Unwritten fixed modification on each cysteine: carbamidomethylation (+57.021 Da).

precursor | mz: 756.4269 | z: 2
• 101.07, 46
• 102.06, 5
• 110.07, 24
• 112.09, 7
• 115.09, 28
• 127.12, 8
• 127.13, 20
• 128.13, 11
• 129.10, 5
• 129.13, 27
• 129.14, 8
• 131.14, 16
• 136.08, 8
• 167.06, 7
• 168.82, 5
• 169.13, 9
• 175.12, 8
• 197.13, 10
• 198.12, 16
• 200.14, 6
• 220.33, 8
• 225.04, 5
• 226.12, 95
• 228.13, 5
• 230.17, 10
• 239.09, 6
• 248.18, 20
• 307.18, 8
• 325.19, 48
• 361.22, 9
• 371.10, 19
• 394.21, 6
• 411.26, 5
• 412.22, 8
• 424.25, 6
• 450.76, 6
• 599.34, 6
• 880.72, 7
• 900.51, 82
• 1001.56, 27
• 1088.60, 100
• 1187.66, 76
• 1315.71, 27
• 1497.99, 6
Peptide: VPQVSTPTLVEVSR [very high]
Calculated monoisotopic mass: 1510.8355 Da
Share of listed intensity explained: 70%
Bond coverage: 7 of 13
Precursor neutral mass: 1510.839 Da
Annotation: Q immonium at 101.07, E immonium at 102.06, R-NH3 immonium at 112.09, a2 at 169.13, y1 at 175.12, b2 at 197.13, PQ-CO internal at 198.12, QV-CO internal at 200.14, PQ internal at 226.12, QV internal at 228.13, b3-H2O at 307.18, b3 at 325.19, y3 at 361.22, PTLV internal at 411.26, PQVS internal at 412.22, b4 at 424.25, y8^2+ at 450.76, y8 at 900.51, y9 at 1001.56, y10 at 1088.60, y11 at 1187.66, y12 at 1315.71

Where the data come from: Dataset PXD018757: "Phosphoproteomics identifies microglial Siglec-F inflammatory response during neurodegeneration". Sample organism: Mus musculus. Conditions of this sample: method: TMT labelled, phosphopeptide enrichment, LC-MS/MS. enzyme=trypsin. Peptide fragmentation: HCD.